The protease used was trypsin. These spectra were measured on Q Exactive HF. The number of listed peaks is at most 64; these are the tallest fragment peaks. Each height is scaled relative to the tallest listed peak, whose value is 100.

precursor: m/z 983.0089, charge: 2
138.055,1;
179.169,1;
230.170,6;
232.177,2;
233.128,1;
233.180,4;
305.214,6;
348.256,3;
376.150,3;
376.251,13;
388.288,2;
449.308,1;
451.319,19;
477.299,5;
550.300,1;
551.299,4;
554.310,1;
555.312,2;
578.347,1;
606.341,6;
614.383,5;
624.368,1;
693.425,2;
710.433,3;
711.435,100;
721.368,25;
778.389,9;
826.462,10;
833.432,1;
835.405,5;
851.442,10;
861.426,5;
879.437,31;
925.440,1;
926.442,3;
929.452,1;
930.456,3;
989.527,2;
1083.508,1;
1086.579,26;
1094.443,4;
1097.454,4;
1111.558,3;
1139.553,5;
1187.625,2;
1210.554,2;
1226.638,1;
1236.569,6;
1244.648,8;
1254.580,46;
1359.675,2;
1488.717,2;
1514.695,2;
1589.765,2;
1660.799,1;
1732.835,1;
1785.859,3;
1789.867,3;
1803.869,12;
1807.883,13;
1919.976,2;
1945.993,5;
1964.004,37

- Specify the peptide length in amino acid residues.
  Residue count: 12.

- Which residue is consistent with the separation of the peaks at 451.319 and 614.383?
  Spacing 163.064 -> tyrosine (Y), residue mass 163.063.

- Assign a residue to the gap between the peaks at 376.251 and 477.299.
  With a residue mass of 101.048, threonine (T) matches the gap of 101.048.

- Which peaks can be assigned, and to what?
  {"y1": 451.32, "y2": 614.38, "y3": 711.44, "y4": 826.46, "y5": 989.53, "y6": 1086.58, "y7": 1187.63, "y8": 1244.65, "y9": 1359.68, "y10": 1488.72, "y11": 1589.77, "b1": 376.25, "b2": 477.30, "b3": 606.34, "b4": 721.37, "b5": 778.39, "b6": 879.44, "b8": 1139.55, "b9": 1254.58, "b11": 1514.70, "y3-H2O": 693.43, "y8-H2O": 1226.64, "b6-H2O": 861.43, "b9-H2O": 1236.57, "a1": 348.26, "a2": 449.31, "a3": 578.35, "a6": 851.44, "a8": 1111.56, "PYD internal": 376.15, "cleaved tag": 305.21}

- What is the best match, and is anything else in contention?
  [TMTpro]-ATEDGTPYDPYK[TMTpro]
How sure: near certain

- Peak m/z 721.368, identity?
  You are looking at b4 at m/z 721.368, which corresponds to the first 4 residues (ATED), charge 1+.

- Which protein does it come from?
  Oxysterol-binding protein (Osbp, D4A9D8), residues 755 to 766.

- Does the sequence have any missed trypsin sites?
  There are none.